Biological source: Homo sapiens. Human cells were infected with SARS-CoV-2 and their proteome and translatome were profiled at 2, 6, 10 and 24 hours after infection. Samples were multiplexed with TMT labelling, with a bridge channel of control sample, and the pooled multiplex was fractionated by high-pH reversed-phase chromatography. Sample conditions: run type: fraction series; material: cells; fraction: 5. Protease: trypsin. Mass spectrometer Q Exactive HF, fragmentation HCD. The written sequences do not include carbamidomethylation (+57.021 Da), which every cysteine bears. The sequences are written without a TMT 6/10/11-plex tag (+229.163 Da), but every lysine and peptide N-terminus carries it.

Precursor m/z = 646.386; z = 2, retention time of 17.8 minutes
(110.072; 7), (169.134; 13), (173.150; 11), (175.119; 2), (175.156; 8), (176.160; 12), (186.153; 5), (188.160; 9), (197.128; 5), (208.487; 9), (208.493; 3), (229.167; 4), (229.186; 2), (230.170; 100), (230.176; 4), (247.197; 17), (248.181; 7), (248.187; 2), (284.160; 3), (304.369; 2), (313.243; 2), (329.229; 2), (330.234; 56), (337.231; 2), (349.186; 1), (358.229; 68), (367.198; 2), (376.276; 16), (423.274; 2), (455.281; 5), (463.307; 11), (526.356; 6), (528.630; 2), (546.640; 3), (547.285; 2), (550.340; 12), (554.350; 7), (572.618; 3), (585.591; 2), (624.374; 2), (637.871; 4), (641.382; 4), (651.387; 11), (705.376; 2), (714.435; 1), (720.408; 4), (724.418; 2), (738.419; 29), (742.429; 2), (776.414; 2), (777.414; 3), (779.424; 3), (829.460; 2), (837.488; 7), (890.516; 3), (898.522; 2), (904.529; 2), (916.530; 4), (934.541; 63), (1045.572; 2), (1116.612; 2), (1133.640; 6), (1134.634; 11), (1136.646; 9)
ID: QPVSTSSK - 0.99
Mods: only the fixed ones
Formula: C50[13C]8H100N12[15N]2O18
Matched intensity: 71%
Protein: Syndetin (VPS50, Q96JG6)
Location: 502-509
Precursor neutral mass: 1290.757 Da
Order not shown by the fragments: none
Peak identities: intact tag at 230.17; b1+ at 358.23; y7+ at 934.54; a1+ at 330.23; y5+ at 738.42; y1+ at 376.28; int(PV-CO) at 169.13; y3+ at 550.34; y2+ at 463.31; y4+ at 651.39; b3+ at 554.35; y6+ at 837.49; a3+ at 526.36; b2+ at 455.28; int(PV) at 197.13; y7-H2O+ at 916.53; b4+ at 641.38; p-NH3++ at 637.87; y5-H2O+ at 720.41; int(PVS) at 284.16; b5+ at 742.43; b6+ at 829.46; b5-H2O+ at 724.42; a5+ at 714.44